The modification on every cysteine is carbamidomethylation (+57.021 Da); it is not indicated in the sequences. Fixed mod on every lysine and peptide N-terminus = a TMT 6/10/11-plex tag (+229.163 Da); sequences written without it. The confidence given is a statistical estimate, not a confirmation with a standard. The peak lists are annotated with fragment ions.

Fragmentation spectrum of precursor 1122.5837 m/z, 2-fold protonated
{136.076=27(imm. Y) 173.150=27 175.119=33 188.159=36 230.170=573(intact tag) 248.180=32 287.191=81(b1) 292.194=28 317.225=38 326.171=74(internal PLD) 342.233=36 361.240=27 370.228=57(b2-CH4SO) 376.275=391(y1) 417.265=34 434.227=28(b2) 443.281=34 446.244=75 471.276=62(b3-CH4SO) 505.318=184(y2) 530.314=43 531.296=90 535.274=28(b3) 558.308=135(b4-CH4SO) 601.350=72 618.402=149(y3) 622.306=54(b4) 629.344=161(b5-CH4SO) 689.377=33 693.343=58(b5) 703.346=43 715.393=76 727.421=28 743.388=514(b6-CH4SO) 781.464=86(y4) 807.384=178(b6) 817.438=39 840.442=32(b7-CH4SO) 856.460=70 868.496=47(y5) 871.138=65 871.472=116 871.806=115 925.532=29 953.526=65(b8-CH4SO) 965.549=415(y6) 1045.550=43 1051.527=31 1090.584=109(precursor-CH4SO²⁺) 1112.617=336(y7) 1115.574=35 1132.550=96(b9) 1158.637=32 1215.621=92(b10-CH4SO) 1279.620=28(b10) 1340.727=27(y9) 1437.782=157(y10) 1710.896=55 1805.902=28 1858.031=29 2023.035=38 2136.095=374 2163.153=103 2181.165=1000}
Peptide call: GM(+15.99)TSANPLDFPSYLEK [50%]; else GM(+15.99)TSANPLDFPSYIEK [50%]
I/L variants: identical fragment masses.

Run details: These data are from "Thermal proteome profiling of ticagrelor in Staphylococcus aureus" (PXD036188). The sample originates from Staphylococcus aureus. Conditions of this sample: tmt mix: ticagrelor doses and temperatures (2D thermal proteome profiling). Proteins were proteolysed with trypsin. Mass spectrometer: Q Exactive.